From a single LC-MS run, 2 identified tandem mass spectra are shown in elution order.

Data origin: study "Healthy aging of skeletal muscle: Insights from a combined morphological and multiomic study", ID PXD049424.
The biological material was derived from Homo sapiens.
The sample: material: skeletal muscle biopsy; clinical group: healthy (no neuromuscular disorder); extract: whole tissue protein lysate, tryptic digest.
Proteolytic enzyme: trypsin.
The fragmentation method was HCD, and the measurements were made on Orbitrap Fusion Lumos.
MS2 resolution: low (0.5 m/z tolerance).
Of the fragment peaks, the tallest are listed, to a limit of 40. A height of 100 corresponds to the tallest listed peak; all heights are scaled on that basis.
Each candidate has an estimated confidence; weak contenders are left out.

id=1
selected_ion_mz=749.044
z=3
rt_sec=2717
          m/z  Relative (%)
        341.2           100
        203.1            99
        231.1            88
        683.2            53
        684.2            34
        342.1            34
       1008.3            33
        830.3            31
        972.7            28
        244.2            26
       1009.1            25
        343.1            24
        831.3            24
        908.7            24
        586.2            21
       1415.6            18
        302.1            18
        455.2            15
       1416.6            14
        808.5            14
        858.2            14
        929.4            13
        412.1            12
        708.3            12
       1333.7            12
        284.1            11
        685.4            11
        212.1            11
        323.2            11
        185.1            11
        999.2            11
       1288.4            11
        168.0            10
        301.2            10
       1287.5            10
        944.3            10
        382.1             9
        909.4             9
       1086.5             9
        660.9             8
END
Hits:
#1 TEAGATVTVKDDQVFPMNPPK (confidence 99%)
Peak assignments: a2 = 203.1, b2 = 231.1, y2 = 244.2, b3-H2O = 284.1, b3 = 302.1, y3-H2O = 323.2, y3 = 341.2, b5-H2O = 412.1, y4 = 455.2, y5 = 586.2, y6 = 683.2, y12²⁺ or b14²⁺ = 708.3, y14²⁺ = 808.5, y15²⁺ = 858.2, y16²⁺ = 908.7, y8 = 929.4, y18²⁺ = 972.7, y19²⁺ = 1008.3, y11 = 1287.5, y12 or b14 = 1415.6

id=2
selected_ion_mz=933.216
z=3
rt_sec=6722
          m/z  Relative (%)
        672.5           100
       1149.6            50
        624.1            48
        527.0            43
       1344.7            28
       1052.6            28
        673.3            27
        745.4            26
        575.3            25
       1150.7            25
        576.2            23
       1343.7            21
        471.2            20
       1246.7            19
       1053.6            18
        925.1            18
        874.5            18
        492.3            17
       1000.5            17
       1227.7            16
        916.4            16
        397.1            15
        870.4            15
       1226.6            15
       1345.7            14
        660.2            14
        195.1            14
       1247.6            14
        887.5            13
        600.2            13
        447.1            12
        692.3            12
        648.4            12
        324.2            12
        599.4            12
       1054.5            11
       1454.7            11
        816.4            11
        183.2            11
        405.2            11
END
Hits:
#1 DIPAPSPPLPLLSGVPPPPPLPPPPPIK (confidence 90%)
Peak assignments: b4 = 397.1, y10²⁺ = 527.0, y11²⁺ = 575.3, y12²⁺ = 624.1, y6 = 648.4, b7-H2O = 660.2, y13²⁺ = 672.5, y7 = 745.4, b17-H2O²⁺ or b17-NH3²⁺ = 816.4, b9-H2O = 870.4, y10 = 1052.6, y10 M+1 = 1053.6, y11 = 1149.6, y11 M+1 = 1150.7, y25-H2O²⁺ = 1227.7, y12 = 1246.7, y12 M+1 = 1247.6, y13 = 1343.7, b15 = 1454.7